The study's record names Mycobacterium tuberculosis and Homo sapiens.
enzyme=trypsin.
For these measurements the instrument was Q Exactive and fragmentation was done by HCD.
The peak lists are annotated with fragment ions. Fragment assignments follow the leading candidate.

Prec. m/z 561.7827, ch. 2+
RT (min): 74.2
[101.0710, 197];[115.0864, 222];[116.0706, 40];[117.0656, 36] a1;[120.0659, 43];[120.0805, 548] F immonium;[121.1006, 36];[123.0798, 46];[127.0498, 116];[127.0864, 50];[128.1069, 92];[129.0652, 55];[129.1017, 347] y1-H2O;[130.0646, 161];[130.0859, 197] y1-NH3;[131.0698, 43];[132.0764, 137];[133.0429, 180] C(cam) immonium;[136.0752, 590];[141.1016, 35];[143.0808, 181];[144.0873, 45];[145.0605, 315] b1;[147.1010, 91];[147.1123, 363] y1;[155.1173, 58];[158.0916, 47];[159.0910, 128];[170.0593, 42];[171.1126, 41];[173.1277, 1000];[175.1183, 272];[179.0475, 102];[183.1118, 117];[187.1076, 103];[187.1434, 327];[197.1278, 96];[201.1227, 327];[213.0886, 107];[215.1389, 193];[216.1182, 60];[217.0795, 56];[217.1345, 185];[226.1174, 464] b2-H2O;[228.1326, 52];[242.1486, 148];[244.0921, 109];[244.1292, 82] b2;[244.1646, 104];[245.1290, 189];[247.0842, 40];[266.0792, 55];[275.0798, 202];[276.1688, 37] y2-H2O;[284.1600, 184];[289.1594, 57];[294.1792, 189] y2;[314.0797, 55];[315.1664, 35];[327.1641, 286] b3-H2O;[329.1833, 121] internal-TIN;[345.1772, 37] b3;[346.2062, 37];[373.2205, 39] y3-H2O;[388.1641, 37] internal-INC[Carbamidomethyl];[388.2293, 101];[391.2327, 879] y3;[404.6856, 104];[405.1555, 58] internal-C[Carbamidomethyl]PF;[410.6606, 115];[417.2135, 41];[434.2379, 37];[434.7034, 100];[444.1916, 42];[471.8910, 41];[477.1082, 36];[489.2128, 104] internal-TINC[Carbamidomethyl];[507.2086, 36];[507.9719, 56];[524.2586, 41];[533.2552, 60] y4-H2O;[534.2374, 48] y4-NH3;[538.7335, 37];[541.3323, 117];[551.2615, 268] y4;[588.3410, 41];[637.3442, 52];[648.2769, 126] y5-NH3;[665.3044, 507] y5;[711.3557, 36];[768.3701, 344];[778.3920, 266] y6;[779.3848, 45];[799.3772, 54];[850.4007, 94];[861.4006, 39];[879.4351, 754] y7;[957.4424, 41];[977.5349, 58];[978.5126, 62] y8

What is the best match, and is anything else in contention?
[Carbamyl]-TVTINC[Carbamidomethyl]PFK (prob. 90%)

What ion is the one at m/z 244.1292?
You are looking at b2 at m/z 244.1292, which corresponds to the first 2 residues (TV), charge 1+.

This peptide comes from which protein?
Polymeric immunoglobulin receptor (PIGR, P01833, Homo sapiens), residues 147 to 155.

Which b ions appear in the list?
b1, b2 and b3.